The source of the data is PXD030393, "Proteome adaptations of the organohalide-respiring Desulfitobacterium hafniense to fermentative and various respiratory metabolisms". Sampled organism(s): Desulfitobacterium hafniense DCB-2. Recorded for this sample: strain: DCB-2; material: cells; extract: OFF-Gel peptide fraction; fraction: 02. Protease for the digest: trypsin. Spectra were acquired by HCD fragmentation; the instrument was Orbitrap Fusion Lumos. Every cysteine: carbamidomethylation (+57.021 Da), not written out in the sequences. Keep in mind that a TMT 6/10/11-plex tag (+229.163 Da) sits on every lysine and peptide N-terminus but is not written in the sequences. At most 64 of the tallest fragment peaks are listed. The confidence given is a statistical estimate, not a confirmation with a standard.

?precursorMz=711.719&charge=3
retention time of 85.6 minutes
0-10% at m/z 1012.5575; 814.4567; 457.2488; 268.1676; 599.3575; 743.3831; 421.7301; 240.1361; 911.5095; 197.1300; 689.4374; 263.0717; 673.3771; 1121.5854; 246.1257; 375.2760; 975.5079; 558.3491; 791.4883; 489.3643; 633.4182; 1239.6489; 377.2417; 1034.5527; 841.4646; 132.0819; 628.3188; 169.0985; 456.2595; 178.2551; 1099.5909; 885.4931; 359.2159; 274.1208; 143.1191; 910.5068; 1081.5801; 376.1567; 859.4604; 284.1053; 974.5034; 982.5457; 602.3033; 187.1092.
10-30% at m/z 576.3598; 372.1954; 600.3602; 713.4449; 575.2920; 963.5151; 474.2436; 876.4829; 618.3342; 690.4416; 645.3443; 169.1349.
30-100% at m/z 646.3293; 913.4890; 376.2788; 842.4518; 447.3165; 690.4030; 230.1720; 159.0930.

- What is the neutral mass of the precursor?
  2132.135 Da [(m/z − 1.00728) × 3].

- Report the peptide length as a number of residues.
  The peptide is 16 residues long.

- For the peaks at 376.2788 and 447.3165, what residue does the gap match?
  Here the gap is 71.0377, a match for alanine (A) with its residue mass of 71.0371.

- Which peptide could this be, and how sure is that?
  Q[+0.9840]DTAPVAVSASWNEAK
Confidence in the match: 0.99
Next best: -

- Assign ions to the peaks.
  159.0930 -> immonium W; 169.0985 -> int AP; 169.1349 -> int PV-CO; 187.1092 -> int VS; 197.1300 -> int PV; 230.1720 -> tag ion; 246.1257 -> int SW-CO; 268.1676 -> int APV; 274.1208 -> int SW; 359.2159 -> b1; 376.2788 -> y1; 447.3165 -> y2; 474.2436 -> b2; 558.3491 -> y3-H2O; 575.2920 -> b3; 576.3598 -> y3; 618.3342 -> a4; 628.3188 -> b4-H2O; 646.3293 -> b4; 673.3771 -> y4-NH3; 690.4030 -> y4; 743.3831 -> b5; 814.4567 -> a6; 842.4518 -> b6; 859.4604 -> y5-NH3; 876.4829 -> y5; 885.4931 -> a7; 913.4890 -> b7; 963.5151 -> y6; 1012.5575 -> b8; 1034.5527 -> y7; 1081.5801 -> b9-H2O; 1099.5909 -> b9; 1121.5854 -> y8; 1239.6489 -> b11-H2O

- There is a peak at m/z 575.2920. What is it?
  The ion observed at m/z 575.2920 is b3. It represents the first 3 residues (QDT), charge 1+.

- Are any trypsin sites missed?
  None present.